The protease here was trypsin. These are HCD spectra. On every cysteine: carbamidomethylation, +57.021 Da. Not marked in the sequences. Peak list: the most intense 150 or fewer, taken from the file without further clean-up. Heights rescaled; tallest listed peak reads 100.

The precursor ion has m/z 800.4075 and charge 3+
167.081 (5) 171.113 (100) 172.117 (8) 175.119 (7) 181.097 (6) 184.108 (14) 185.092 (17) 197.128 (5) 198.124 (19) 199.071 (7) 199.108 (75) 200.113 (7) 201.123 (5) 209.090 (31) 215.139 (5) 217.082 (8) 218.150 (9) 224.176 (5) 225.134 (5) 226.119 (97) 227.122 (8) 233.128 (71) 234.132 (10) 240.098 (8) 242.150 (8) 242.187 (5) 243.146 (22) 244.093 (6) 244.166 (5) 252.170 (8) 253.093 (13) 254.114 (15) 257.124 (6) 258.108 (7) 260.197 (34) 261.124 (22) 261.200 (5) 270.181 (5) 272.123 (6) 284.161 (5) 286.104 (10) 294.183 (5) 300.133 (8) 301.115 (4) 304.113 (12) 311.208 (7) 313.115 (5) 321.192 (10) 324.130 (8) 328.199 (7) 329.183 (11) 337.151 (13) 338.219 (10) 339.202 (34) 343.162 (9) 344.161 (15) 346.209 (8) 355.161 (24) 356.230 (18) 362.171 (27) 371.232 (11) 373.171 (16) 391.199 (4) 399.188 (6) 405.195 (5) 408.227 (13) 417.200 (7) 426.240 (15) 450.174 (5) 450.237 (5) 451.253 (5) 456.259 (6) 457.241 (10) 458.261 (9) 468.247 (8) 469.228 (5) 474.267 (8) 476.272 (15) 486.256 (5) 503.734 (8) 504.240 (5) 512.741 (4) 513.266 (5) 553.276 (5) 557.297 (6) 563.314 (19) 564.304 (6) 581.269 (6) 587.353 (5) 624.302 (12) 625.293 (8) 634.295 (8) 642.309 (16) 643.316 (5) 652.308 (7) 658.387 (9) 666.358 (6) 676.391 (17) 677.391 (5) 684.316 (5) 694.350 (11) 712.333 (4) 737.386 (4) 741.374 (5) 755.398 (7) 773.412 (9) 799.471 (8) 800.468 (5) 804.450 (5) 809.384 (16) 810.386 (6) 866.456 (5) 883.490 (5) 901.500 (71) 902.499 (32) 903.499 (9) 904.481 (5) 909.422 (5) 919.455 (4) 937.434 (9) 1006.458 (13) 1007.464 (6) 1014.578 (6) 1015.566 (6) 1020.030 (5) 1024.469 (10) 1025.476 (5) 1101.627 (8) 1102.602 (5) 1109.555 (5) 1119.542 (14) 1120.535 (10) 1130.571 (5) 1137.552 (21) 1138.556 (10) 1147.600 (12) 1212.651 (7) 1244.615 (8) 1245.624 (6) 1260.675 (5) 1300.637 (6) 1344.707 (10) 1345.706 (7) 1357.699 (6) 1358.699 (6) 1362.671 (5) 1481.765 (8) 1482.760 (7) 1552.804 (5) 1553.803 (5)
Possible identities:
1. TPYPSSTIAHDQSLPQLSSEIK (99%)
Modified residues: none
Formula: C105H167N27O37
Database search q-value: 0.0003
Labelled peaks: y2 = 260.197, y4 = 476.272, y5 = 563.314, y6 = 676.391, y7 = 804.450, y8 = 901.500, y8^2+ = 451.253, y9 = 1014.578, y10 = 1101.627, y12 = 1344.707, y13 = 1481.765, y13^2+ = 741.374, y14 = 1552.804, b2 = 199.108, b3 = 362.171, y2-H2O = 242.187, y3-H2O = 371.232, y4-H2O = 458.261, y6-H2O = 658.387, y8-H2O = 883.490, y11-NH3 = 1212.651, b2-H2O = 181.097, b3-H2O = 344.161, b13-H2O^2+ = 684.316, a2 = 171.113, internal-PSS-H2O = 254.114, internal-PSS = 272.123, internal-SSE-H2O = 286.104, internal-SSE = 304.113, internal-AHD = 324.130, internal-QSL = 329.183, internal-LPQ = 339.202, internal-PSST = 373.171, internal-LSSE = 417.200, internal-PSSTI = 486.256, internal-PQLSS = 513.266, internal-PSSTIA = 557.297, internal-PQLSSE = 642.309, a2 isotope = 172.117, b2 isotope = 200.113, y2 isotope = 261.200, internal-PQLSSE isotope = 643.316, y6 isotope = 677.391, y8 isotope = 902.499, y8 2nd isotope = 903.499, y12 isotope = 1345.706, y13 isotope = 1482.760, y14 isotope = 1553.803